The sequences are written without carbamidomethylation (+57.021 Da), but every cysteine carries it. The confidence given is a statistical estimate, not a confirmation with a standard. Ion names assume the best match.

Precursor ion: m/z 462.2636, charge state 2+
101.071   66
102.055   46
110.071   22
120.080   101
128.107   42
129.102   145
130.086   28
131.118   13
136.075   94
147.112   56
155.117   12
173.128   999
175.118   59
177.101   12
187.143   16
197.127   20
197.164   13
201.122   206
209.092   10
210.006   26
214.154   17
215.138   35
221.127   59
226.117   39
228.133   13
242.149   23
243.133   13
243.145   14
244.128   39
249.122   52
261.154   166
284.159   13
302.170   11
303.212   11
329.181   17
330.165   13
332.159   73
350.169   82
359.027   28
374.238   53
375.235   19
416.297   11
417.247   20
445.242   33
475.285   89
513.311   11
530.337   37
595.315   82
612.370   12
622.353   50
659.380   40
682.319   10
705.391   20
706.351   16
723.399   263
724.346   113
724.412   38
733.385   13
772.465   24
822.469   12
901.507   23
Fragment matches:
| m/z | ion |
|---|---|
| 147.112 | y1 |
| 261.154 | y2 |
| 374.238 | y3 |
| 475.285 | y4 |
| 622.353 | y5 |
| 723.399 | y6 |
| 822.469 | y7 |
| 201.122 | b2 |
| 302.170 | b3 |
| 129.102 | y1-H2O |
| 130.086 | y1-NH3 |
| 243.145 | y2-H2O |
| 244.128 | y2-NH3 |
| 705.391 | y6-H2O |
| 284.159 | b3-H2O |
| 173.128 | a2 |
| 187.143 | internal-TI-CO |
| 197.127 | internal-TI-H2O |
| 215.138 | internal-TI |
| 221.127 | internal-TF-CO |
| 228.133 | internal-IN |
| 249.122 | internal-TF |
| 329.181 | internal-TIN |
| 332.159 | internal-TFT-H2O |
| 350.169 | internal-TFT |
| 120.080 | imm F |
First choice: TVTFTINK [0.99]
Calculated mass: 922.5124 Da; Precursor mass error: +0.3 ppm; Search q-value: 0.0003
Probably mixed in: KLQLEIENLKR (3+, m/z 461.95): y1 175.118, y2 303.212, y3 416.297, y4 530.337, b5 612.370, y5 659.380, y6 772.465, y7 901.507

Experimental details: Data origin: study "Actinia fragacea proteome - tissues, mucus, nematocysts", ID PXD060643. Sample species: Actinia fragacea. Peptides were generated by digestion with trypsin. Data were collected on Q Exactive HF.